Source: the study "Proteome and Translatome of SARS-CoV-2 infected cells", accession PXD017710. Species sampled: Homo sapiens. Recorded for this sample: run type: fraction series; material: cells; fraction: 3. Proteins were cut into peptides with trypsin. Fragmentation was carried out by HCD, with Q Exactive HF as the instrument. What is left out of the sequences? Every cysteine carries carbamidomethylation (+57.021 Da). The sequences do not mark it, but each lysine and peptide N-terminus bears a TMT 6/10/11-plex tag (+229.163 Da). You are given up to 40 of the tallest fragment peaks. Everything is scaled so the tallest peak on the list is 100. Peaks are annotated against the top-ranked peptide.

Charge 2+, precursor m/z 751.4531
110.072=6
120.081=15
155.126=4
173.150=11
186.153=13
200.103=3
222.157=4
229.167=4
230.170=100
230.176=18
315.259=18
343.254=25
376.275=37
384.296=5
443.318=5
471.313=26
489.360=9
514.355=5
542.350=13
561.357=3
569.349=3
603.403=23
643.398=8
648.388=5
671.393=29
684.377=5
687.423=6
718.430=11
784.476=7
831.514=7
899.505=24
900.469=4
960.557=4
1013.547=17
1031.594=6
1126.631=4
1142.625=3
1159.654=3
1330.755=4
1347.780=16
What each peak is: internal QA 200.103, whole tag 230.170, a1 315.259, b1 343.254, y1 376.275, a2 443.318, b2 471.313, y2 489.360, a3 514.355, b3 542.350, y3 603.403, a4 643.398, b4 671.393, y4 718.430, b5 784.476, y5 831.514, b6 899.505, y6 960.557, b7 1013.547, y7 1031.594, b8 1126.631, y8-NH3 1142.625, y8 1159.654
Best hit: LQAEIDNIK [0.99]
Mods: only the fixed ones
Precursor error: -0.1 ppm
Intensity explained: 76%
Cleavages seen: 8 of 8
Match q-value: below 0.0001
Source protein: Keratin, type II cytoskeletal 7 (KRT7, P08729)
Position in protein: 318-326
Protein's organism: Homo sapiens
Residues the ladder does not order: none